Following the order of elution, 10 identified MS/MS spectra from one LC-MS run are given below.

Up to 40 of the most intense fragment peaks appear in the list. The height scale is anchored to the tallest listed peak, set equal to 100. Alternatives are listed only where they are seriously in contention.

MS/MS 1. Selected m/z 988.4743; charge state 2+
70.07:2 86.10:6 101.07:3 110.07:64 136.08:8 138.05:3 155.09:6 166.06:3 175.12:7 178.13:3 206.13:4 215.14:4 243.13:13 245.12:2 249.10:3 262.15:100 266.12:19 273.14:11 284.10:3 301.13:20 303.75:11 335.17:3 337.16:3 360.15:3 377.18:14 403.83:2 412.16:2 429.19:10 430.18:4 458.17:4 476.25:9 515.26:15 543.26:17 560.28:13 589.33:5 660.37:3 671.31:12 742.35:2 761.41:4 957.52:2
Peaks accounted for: 175.12 is y1 +R, 262.15 is y2 +S, 377.18 is y3 +D, 476.25 is y4 +V, 589.33 is y5 +L, 660.37 is y6 +A, 761.41 is y7 +T, 243.13 is b2 +LE, 543.26 is b4 +YH, 671.31 is b5 +Q, 742.35 is b6 +A, 245.12 is y2-NH3, 360.15 is y3-NH3, 215.14 is a2, 515.26 is a4, 266.12 is int. HQ, 273.14 is int. YH-CO, 301.13 is int. YH, 337.16 is int. HQA, 429.19 is int. YHQ, 86.10 is immonium L/I, 101.07 is immonium Q, 110.07 is immonium H, 136.08 is immonium Y
Assignment: LEYHQAQESETALVDSR - confident
Modified residues: none | Matched intensity: 84% | From protein: DUF2508 family protein (FTRO_0070830, A0A3F3HGC7) | Position in protein: 30-46 | Organism: Fructobacillus tropaeoli

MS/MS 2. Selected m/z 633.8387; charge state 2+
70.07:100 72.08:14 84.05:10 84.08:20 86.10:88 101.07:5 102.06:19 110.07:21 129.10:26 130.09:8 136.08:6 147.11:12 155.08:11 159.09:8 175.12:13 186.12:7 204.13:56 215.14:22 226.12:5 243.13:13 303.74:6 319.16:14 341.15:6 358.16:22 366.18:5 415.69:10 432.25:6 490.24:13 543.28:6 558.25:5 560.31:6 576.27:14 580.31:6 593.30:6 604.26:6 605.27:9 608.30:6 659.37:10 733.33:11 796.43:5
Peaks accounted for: 147.11 is y1 +K, 204.13 is y2 +G, 319.16 is y3 +D, 432.25 is y4 +I, 560.31 is y5 +Q, 659.37 is y6 +V, 796.43 is y7 +H, 243.13 is b2 +IE, 358.16 is b3 +D, 608.30 is b5 +LH, 129.10 is y1-H2O, 130.09 is y1-NH3, 186.12 is y2-H2O, 543.28 is y5-NH3, 215.14 is a2, 580.31 is a5, 366.18 is int. DLH, 72.08 is immonium V, 84.05 is immonium E-H2O, 84.08 is immonium K-NH3, 86.10 is immonium L/I, 101.07 is immonium Q, 102.06 is immonium E, 110.07 is immonium H
Assignment: IEDLHVQIDGK - confident
Modified residues: none | Matched intensity: 64%

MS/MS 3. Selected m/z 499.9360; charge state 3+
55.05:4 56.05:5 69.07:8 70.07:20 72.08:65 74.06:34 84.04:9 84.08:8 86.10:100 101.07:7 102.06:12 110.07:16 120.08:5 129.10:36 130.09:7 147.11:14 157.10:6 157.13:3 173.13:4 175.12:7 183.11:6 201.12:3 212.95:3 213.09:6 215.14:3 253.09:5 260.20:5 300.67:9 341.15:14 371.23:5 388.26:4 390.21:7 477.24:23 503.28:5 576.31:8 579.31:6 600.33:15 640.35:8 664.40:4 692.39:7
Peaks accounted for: 147.11 is y1 +K, 74.06 is y1 2+, 260.20 is y2 +I, 388.26 is y3 +Q, 503.28 is y4 +D, 600.33 is y5 +P, 300.67 is y5 2+, 129.10 is y1-H2O, 130.09 is y1-NH3, 371.23 is y3-NH3, 101.07 is a1, 213.09 is int. PD, 215.14 is int. LT, 341.15 is int. PDQ, 70.07 is immonium P, 84.04 is immonium Q-NH3, 84.08 is immonium K-NH3, 86.10 is immonium L/I
Assignment: QQAQDLTLPDQIK - probable
Modified residues: none | Matched intensity: 58% | From protein: Uncharacterized protein (FTRO_0810010, A0A3F3H2K6) | Position in protein: 66-78 | Organism: Fructobacillus tropaeoli

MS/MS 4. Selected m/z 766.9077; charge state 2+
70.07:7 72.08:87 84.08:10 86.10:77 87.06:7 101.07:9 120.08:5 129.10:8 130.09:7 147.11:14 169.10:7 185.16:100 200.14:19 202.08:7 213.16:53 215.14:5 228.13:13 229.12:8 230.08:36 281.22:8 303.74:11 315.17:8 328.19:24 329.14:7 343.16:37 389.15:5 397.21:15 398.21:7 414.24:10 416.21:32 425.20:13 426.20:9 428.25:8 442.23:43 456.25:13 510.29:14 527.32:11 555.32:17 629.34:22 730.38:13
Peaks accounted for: 147.11 is y1 +K, 416.21 is y4 +PGD, 629.34 is y6 +GR, 730.38 is y7 +T, 213.16 is b2 +VL, 328.19 is b3 +D, 442.23 is b4 +N, 555.32 is b5 +I, 129.10 is y1-H2O, 130.09 is y1-NH3, 398.21 is y4-H2O, 425.20 is b4-NH3, 185.16 is a2, 414.24 is a4, 527.32 is a5, 200.14 is int. NI-CO, 202.08 is int. DN-CO, 215.14 is int. IT, 228.13 is int. NI, 229.12 is int. LD, 230.08 is int. DN, 343.16 is int. LDN, 456.25 is int. LDNI, 70.07 is immonium P, 72.08 is immonium V, 84.08 is immonium K-NH3, 86.10 is immonium L/I, 87.06 is immonium N, 120.08 is immonium F
Assignment: VLDNITFTGRPGDK - confident
Modified residues: none | Matched intensity: 87% | From protein: ABC transporter ATP-binding protein (FTRO_0020810, A0A3F3GZG7) | Position in protein: 334-347 | Organism: Fructobacillus tropaeoli

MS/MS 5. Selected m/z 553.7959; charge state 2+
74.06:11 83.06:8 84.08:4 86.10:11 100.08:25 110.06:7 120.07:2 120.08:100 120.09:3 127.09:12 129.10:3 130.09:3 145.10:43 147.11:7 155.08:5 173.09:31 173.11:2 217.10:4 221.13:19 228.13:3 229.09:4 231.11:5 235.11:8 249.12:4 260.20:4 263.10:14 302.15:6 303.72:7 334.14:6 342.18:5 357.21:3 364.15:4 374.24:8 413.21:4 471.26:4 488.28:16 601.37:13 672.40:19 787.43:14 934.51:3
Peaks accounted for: 147.11 is y1 +K, 260.20 is y2 +L, 374.24 is y3 +N, 488.28 is y4 +N, 601.37 is y5 +L, 672.40 is y6 +A, 787.43 is y7 +D, 934.51 is y8 +F, 173.09 is b2 +AT, 129.10 is y1-H2O, 130.09 is y1-NH3, 357.21 is y3-NH3, 471.26 is y4-NH3, 155.08 is b2-H2O, 302.15 is b3-H2O, 145.10 is a2, 221.13 is int. TF-CO, 228.13 is int. LN, 229.09 is int. NN, 231.11 is int. TF-H2O, 235.11 is int. FD-CO, 249.12 is int. TF, 263.10 is int. FD, 334.14 is int. FDA, 342.18 is int. LNN, 364.15 is int. TFD, 413.21 is int. ALNN, 74.06 is immonium T, 84.08 is immonium K-NH3, 86.10 is immonium L/I, 120.08 is immonium F
Assignment: ATFDALNNLK - confident
Modified residues: none | Matched intensity: 84% | From protein: Small ribosomal subunit protein uS5 (rpsE, A0ABM9MYD2) | Position in protein: 141-150 | Organism: Fructobacillus tropaeoli

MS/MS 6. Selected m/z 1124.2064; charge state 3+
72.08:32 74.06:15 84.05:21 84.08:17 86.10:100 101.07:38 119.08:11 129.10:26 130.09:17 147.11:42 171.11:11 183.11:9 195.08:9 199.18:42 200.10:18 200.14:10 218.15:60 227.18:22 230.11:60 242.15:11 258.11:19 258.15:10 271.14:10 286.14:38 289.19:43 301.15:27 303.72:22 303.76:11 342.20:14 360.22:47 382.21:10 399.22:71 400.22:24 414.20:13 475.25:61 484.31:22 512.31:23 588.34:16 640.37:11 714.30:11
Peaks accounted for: 147.11 is y1 +K, 74.06 is y1 2+, 218.15 is y2 +A, 289.19 is y3 +A, 360.22 is y4 +A, 475.25 is y5 +D, 588.34 is y6 +I, 227.18 is b2 +II, 342.20 is b3 +D, 399.22 is b4 +G, 512.31 is b5 +I, 640.37 is b6 +Q, 129.10 is y1-H2O, 130.09 is y1-NH3, 200.14 is y2-H2O, 199.18 is a2, 484.31 is a5, 171.11 is int. GI, 200.10 is int. QA, 230.11 is int. TQ, 242.15 is int. IQ, 258.11 is int. QE, 271.14 is int. QAA, 286.14 is int. IDG, 301.15 is int. TQA, 400.22 is int. AVTQ, 414.20 is int. DGIQ, 72.08 is immonium V, 84.05 is immonium E-H2O, 84.08 is immonium K-NH3, 86.10 is immonium L/I, 101.07 is immonium Q
Assignment: IIDGIQETAENNNQAAVTQAQSDADNAIDAAAK - probable
Modified residues: none | Matched intensity: 91% | From protein: Exopolysaccharide export protein/domain GumC/Wzc1 (GumC) (R53137_KAKDMLNK_00104, A0ABN9YNG7) | Position in protein: 2249-2281 | Organism: Fructobacillus tropaeoli

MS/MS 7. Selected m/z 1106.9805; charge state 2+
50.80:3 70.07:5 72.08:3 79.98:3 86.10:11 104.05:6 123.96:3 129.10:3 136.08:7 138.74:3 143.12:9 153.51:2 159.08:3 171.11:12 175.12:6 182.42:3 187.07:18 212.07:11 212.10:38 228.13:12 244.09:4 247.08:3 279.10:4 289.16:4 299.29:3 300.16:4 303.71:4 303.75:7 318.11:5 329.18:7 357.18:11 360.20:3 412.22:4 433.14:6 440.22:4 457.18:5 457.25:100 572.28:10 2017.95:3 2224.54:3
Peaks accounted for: 175.12 is y1 +R, 289.16 is y2 +N, 360.20 is y3 +A, 457.25 is y4 +P, 572.28 is y5 +D, 171.11 is b2 +GL, 228.13 is b3 +G, 357.18 is b4 +E, 440.22 is y4-NH3, 143.12 is a2, 329.18 is a4, 159.08 is int. GE-CO, 187.07 is int. GE, 244.09 is int. DQ, 247.08 is int. MD, 279.10 is int. DY, 300.16 is int. LGE, 318.11 is int. GEM, 433.14 is int. GEMD, 70.07 is immonium P, 86.10 is immonium L/I, 104.05 is immonium M, 136.08 is immonium Y
Assignment: GLGEMDYDQLADTTMDPANR - probable
Modified residues: none | Matched intensity: 72% | From protein: DNA gyrase subunit B (gyrB, A0A3F3H2H0) | Position in protein: 602-621 | Organism: Fructobacillus tropaeoli

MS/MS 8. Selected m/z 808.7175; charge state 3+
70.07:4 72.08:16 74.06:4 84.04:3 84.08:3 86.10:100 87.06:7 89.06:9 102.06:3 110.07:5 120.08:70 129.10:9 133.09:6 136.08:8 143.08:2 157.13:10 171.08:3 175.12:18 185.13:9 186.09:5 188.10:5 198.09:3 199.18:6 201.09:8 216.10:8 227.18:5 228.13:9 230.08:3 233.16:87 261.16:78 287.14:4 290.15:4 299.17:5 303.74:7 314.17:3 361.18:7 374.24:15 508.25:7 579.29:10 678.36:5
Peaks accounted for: 175.12 is y1 +R, 290.15 is y2 +D, 361.18 is y3 +A, 508.25 is y4 +F, 579.29 is y5 +A, 678.36 is y6 +V, 261.16 is b2 +FL, 374.24 is b3 +L, 233.16 is a2, 157.13 is int. LA-CO, 185.13 is int. LA, 186.09 is int. AN, 188.10 is int. NT-CO, 198.09 is int. NT-H2O, 199.18 is int. LL-CO, 216.10 is int. NT, 227.18 is int. LL, 287.14 is int. ANT, 299.17 is int. LAN, 72.08 is immonium V, 74.06 is immonium T, 84.08 is immonium K-NH3, 86.10 is immonium L/I, 87.06 is immonium N, 120.08 is immonium F, 136.08 is immonium Y
Assignment: FLLANTSDFDYDTDKVAFADR - probable
Modified residues: none | Matched intensity: 87% | From protein: Isoleucine--tRNA ligase (ileS, A0A3F3H804) | Position in protein: 656-676 | Organism: Fructobacillus tropaeoli

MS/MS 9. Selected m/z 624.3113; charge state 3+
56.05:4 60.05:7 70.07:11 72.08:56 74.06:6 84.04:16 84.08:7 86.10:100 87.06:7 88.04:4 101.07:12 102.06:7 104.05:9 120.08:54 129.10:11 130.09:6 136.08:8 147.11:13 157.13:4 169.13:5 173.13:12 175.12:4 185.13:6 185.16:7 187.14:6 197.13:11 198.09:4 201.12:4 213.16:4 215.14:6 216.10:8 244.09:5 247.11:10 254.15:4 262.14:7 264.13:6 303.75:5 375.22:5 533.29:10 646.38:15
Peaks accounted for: 147.11 is y1 +K, 74.06 is y1 2+, 262.14 is y2 +D, 375.22 is y3 +L, 533.29 is y5 +SA, 646.38 is y6 +L, 129.10 is y1-H2O, 130.09 is y1-NH3, 101.07 is a1, 264.13 is a2, 157.13 is int. AL-CO, 173.13 is int. LS-CO, 185.13 is int. AL, 187.14 is int. TI-CO, 197.13 is int. TI-H2O, 198.09 is int. SQ-H2O, 201.12 is int. LS, 215.14 is int. TI, 216.10 is int. SQ, 244.09 is int. QD, 60.05 is immonium S, 84.04 is immonium Q-NH3, 84.08 is immonium K-NH3, 86.10 is immonium L/I, 87.06 is immonium N, 88.04 is immonium D, 120.08 is immonium F, 136.08 is immonium Y
Assignment: QYSQDQFNTILSALDK - probable
Modified residues: none | Matched intensity: 74%

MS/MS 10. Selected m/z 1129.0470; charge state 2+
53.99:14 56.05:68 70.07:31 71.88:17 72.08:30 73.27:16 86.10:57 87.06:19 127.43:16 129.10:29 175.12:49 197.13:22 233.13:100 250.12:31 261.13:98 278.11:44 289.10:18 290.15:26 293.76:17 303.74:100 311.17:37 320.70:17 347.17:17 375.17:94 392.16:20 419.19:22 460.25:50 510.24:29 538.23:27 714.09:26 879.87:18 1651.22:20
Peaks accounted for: 175.12 is y1 +R, 290.15 is y2 +D, 460.25 is y4 +AV, 261.13 is b2 +M(+15.99)I, 375.17 is b3 +N, 538.23 is b4 +Y, 197.13 is b2-CH4SO, 311.17 is b3-CH4SO, 233.13 is a2, 347.17 is a3, 510.24 is a4, 250.12 is int. NY-CO, 278.11 is int. NY, 392.16 is int. NYN, 72.08 is immonium V, 86.10 is immonium L/I, 87.06 is immonium N
Assignment: M(+15.99)INYNYAVENDIVELAVDR - probable
Modified residues: oxidation on M1 | Matched intensity: 64% | From protein: Guanylate kinase (gmk, A0ABN9YTQ3) | Position in protein: 160-178 | Organism: Fructobacillus tropaeoli

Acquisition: Organism(s): Fructobacillus tropaeoli. The study examines how the lactic acid bacterium Fructobacillus tropaeoli CRL 2034 makes selenoproteins. Cells were grown with 0 or 5 ppm selenium, and their cell-free extracts were separated by size-exclusion chromatography with selenium detection by ICP-MS. The main selenium peak was then digested and analysed by shotgun proteomics. Recorded for this sample: strain: CRL 2034; material: cell-free extract; medium: MRSf; time: 24 h growth; extract: size-exclusion chromatography selenium peak fraction, trypsin digest. Proteins were digested with trypsin. The peptide ions were fragmented by HCD; the mass spectrometer was Q Exactive HF.